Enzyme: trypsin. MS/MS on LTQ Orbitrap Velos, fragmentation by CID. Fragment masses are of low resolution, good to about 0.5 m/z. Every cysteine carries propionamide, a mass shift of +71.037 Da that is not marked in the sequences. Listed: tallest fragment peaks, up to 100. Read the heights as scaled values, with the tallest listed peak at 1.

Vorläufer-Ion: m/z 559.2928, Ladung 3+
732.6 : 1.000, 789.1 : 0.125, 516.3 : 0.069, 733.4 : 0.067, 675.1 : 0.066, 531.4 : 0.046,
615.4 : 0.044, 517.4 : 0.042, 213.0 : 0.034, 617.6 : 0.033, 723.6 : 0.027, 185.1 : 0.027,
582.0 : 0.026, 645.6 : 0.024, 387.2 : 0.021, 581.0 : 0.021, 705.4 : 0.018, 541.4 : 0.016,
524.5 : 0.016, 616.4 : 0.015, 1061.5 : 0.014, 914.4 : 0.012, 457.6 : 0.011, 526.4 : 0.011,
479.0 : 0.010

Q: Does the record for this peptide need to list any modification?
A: No, none.

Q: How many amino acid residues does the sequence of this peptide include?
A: Peptide length = 14 residues.

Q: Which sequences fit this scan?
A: VLDDADREFVEVLR
Assignment confidence: near certain

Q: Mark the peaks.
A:
- 185.1: a2
- 213.0: b2
- 387.2: y3
- 516.3: y4
- 531.4: b9²⁺
- 581.0: b10²⁺
- 582.0: y9²⁺
- 615.4: y5
- 616.4: y5 M+1
- 617.6: y10²⁺
- 645.6: b11²⁺
- 675.1: y11²⁺
- 732.6: y12²⁺
- 789.1: y13²⁺
- 914.4: b8
- 1061.5: b9